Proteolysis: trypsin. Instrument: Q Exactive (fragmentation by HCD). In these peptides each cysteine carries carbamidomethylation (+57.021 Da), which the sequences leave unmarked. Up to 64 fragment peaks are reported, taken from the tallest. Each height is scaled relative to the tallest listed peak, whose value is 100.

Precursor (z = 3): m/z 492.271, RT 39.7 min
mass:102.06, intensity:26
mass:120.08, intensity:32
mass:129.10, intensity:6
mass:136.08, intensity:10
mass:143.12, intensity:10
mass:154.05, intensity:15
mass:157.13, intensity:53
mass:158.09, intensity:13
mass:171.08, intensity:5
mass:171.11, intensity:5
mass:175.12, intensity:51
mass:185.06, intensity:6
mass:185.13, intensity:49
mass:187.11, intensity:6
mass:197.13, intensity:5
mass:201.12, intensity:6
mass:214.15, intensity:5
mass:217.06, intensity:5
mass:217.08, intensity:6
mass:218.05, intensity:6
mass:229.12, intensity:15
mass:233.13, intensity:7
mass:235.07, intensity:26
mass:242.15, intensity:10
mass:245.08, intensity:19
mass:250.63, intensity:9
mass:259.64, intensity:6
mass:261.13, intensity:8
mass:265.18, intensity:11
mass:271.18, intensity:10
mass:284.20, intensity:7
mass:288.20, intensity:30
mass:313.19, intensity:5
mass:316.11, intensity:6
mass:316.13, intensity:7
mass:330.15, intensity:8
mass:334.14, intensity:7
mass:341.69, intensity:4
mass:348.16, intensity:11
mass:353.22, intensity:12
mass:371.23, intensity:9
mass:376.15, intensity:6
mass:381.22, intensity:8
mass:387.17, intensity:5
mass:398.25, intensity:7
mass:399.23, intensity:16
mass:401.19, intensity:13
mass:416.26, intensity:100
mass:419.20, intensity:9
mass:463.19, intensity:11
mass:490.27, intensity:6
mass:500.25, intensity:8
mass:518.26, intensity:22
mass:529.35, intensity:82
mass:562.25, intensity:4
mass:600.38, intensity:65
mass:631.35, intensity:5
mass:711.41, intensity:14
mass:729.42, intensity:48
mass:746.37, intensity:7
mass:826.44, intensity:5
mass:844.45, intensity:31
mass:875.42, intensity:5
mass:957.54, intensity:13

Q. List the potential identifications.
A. LAVSM[+15.9949]LDEAIQLR [very high, 99%]

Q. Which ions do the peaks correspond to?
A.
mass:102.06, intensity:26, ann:E immonium
mass:120.08, intensity:32, ann:n/a
mass:129.10, intensity:6, ann:n/a
mass:136.08, intensity:10, ann:n/a
mass:143.12, intensity:10, ann:int. AV-CO
mass:154.05, intensity:15, ann:n/a
mass:157.13, intensity:53, ann:a2+
mass:158.09, intensity:13, ann:y1-NH3+
mass:171.08, intensity:5, ann:n/a
mass:171.11, intensity:5, ann:int. AV
mass:175.12, intensity:51, ann:y1+
mass:185.06, intensity:6, ann:n/a
mass:185.13, intensity:49, ann:b2+
mass:187.11, intensity:6, ann:int. VS
mass:197.13, intensity:5, ann:n/a
mass:201.12, intensity:6, ann:int. LD-CO
mass:214.15, intensity:5, ann:int. IQ-CO
mass:217.06, intensity:5, ann:int. SM[+15.9949]-H2O
mass:217.08, intensity:6, ann:int. DE-CO
mass:218.05, intensity:6, ann:n/a
mass:229.12, intensity:15, ann:int. LD
mass:233.13, intensity:7, ann:int. M[+15.9949]L-CO
mass:235.07, intensity:26, ann:int. SM[+15.9949]
mass:242.15, intensity:10, ann:int. IQ
mass:245.08, intensity:19, ann:int. DE
mass:250.63, intensity:9, ann:n/a
mass:259.64, intensity:6, ann:n/a
mass:261.13, intensity:8, ann:int. M[+15.9949]L
mass:265.18, intensity:11, ann:y4++
mass:271.18, intensity:10, ann:y2-NH3+
mass:284.20, intensity:7, ann:b3+
mass:288.20, intensity:30, ann:y2+
mass:313.19, intensity:5, ann:int. AIQ
mass:316.11, intensity:6, ann:int. DEA
mass:316.13, intensity:7, ann:int. VSM[+15.9949]-H2O
mass:330.15, intensity:8, ann:int. SM[+15.9949]L-H2O
mass:334.14, intensity:7, ann:int. VSM[+15.9949]
mass:341.69, intensity:4, ann:n/a
mass:348.16, intensity:11, ann:int. SM[+15.9949]L
mass:353.22, intensity:12, ann:b4-H2O+
mass:371.23, intensity:9, ann:b4+
mass:376.15, intensity:6, ann:int. M[+15.9949]LD
mass:381.22, intensity:8, ann:n/a
mass:387.17, intensity:5, ann:n/a
mass:398.25, intensity:7, ann:y3-H2O+
mass:399.23, intensity:16, ann:y3-NH3+
mass:401.19, intensity:13, ann:n/a
mass:416.26, intensity:100, ann:y3+
mass:419.20, intensity:9, ann:n/a
mass:463.19, intensity:11, ann:int. SM[+15.9949]LD
mass:490.27, intensity:6, ann:a5+
mass:500.25, intensity:8, ann:b5-H2O+
mass:518.26, intensity:22, ann:b5+
mass:529.35, intensity:82, ann:y4+
mass:562.25, intensity:4, ann:n/a
mass:600.38, intensity:65, ann:y5+
mass:631.35, intensity:5, ann:b6+
mass:711.41, intensity:14, ann:y6-H2O+
mass:729.42, intensity:48, ann:y6+
mass:746.37, intensity:7, ann:b7+
mass:826.44, intensity:5, ann:y7-H2O+
mass:844.45, intensity:31, ann:y7+
mass:875.42, intensity:5, ann:b8+
mass:957.54, intensity:13, ann:y8+

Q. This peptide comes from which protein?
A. Alanine racemase (Cthe_2697, A3DIW7, Acetivibrio thermocellus), residues 64 to 76; the same sequence is also encoded elsewhere (other genes: 1).

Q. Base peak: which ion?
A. m/z 416.26, ion y3+, the last 3 residues (QLR), charge 1+.

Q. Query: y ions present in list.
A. y1, y2, y3, y4, y5, y6, y7 and y8.